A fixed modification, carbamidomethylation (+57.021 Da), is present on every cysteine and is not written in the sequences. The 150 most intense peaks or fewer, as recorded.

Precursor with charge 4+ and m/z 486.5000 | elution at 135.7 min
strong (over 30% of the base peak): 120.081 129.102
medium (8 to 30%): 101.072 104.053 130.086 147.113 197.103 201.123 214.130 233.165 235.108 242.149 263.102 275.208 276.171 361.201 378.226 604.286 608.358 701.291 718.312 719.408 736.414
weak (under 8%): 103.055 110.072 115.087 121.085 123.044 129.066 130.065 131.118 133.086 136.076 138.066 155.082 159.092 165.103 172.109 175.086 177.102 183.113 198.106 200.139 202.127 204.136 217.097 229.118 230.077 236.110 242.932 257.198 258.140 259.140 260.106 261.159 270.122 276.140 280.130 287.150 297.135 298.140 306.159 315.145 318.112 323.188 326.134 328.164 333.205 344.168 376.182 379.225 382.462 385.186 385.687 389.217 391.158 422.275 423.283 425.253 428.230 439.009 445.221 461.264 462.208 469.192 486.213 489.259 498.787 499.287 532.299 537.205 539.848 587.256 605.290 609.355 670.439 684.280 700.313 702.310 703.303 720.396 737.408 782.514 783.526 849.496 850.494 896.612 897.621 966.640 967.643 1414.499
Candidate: GRFQDN[+0.9840]LDFIQWFKK (confidence 0.80); alternatively GRFQDNLDFIQWFKK selected as M+1 (confidence 0.20)
Protein: Microtubule-associated protein RP/EB family member 2 (MAPRE2, Q15555); Protein positions: 142-156; Measured neutral mass: 1941.971 Da
Assignments for the leading candidate: Q immonium = 101.072, F immonium = 120.081, F immonium iso1 = 121.085, y1-H2O = 129.102, y1-NH3 = 130.086, y1 = 147.113, W immonium = 159.092, b2-NH3 = 197.103, b2-NH3 iso1 = 198.106, int(N[+0.9840]L-CO) = 201.123, int(N[+0.9840]L-CO) iso1 = 202.127, b2 = 214.130, int(N[+0.9840]L) = 229.118, int(FI-CO) = 233.165, int(DF-CO) = 235.108, int(DF-CO) iso1 = 236.110, int(IQ) = 242.149, y2-H2O = 257.198, int(FI) = 261.159, int(DF) = 263.102, y2 = 275.208, int(FK) = 276.171, int(QW-CO) = 287.150, int(QW) = 315.145, a3 = 333.205, b3-NH3 = 344.168, b3 = 361.201, int(FIQ) = 389.217, int(FQD) = 391.158, y3 = 422.275, y6^2 = 425.253, int(IQW) = 428.230, a4 = 461.264, b4 = 489.259, y7^2 = 498.787, y7^2 iso1 = 499.287, b5-NH3 = 587.256, b5 = 604.286, b5 iso1 = 605.290, y4 = 608.358, y4 iso1 = 609.355, y5 = 736.414, y6 = 849.496, y6 iso1 = 850.494

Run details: The biological source of the sample is Homo sapiens. Experimental condition: material: peripheral blood mononuclear cells; treatment: inflammatory stimulation; extract: nuclear proteins; method: Q Exactive LC-MS/MS. For digestion, trypsin was used. Fragmented by HCD.